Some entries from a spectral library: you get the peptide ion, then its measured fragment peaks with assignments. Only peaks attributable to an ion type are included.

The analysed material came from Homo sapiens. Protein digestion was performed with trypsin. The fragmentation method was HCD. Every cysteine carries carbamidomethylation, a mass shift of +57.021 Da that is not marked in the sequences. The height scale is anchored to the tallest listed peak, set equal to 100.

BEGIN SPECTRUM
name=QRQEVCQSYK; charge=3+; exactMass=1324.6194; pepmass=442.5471
ProductMz    I(rel)       Ion
--------------------------------------
101.072      11           a1
101.108      7            imm(K)
102.056      16           imm(E)
129.103      100          y1-H2O
130.087      30           y1-NH3
133.044      13           imm(C(cam))
136.076      19           imm(Y)
147.113      57           y1
262.633      6            b4-H2O(2+)
271.638      7            b4(2+)
310.175      9            y2
396.199      8            b3-NH3
397.207      14           y3
507.259      9            y4-H2O
508.239      9            y4-NH3
525.245      20           b4-NH3
542.269      29           b4
624.312      6            b5-NH3
641.334      8            b5
685.296      29           y5
784.351      11           y6
END SPECTRUM
Confidence: very strong

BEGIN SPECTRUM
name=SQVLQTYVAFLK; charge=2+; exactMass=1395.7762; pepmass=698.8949
ProductMz    I(rel)       Ion
--------------------------------------
101.072      8            imm(Q)
120.081      36           imm(F)
129.103      20           y1-H2O
130.087      8            y1-NH3
136.076      15           imm(Y)
143.118      6            int VA-CO
147.113      19           y1
171.113      6            int VA
185.166      6            int VL-CO
199.072      7            b2-NH3
213.160      5            int VL
216.098      100          b2
260.199      6            y2
298.141      5            b3-NH3
315.167      44           b3
407.267      9            y3
478.304      14           y4
577.370      5            y5
740.438      9            y6
841.483      21           y7
952.519      10           y8-NH3
969.540      25           y8
1082.624     30           y9
1181.696     20           y10
END SPECTRUM
Confidence: very strong